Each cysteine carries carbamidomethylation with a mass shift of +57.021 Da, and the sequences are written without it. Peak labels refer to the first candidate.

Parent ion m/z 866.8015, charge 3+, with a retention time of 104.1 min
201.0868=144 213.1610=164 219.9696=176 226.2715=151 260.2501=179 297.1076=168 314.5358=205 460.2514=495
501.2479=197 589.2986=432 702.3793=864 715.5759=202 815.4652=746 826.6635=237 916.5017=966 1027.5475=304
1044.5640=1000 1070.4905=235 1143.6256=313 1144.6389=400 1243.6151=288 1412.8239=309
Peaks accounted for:
y4 460.2514
y5 +E 589.2986
y6 +I 702.3793
y7 +L 815.4652
y8 +T 916.5017
y9 +Q 1044.5640
y10 +V 1143.6256
y13 +GVL 1412.8239
b2 +EA 201.0868
b12 1243.6151
y9-17 1027.5475
b10-17 1070.4905
int. VL 213.1610
y10 13C 1144.6389
Suggested sequence: EALSQITDQTVGVLVQTLIEGLDR 90%
PTMs: none
Chemical formula: C112H192N30O40
Share of listed intensity explained: 81%
Bond coverage: 10 of 23
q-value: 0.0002
Protein: UvrABC system protein A (ANACAC_01170, B0MC79)
Location: 289-312
Precursor neutral mass: 2597.383 Da

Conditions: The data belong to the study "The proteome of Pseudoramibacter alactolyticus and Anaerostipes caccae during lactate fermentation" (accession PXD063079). The study covers Anaerostipes caccae and Pseudoramibacter alactolyticus. Peptides were generated by digestion with trypsin. Acquisition details: instrument Q Exactive, fragmentation HCD.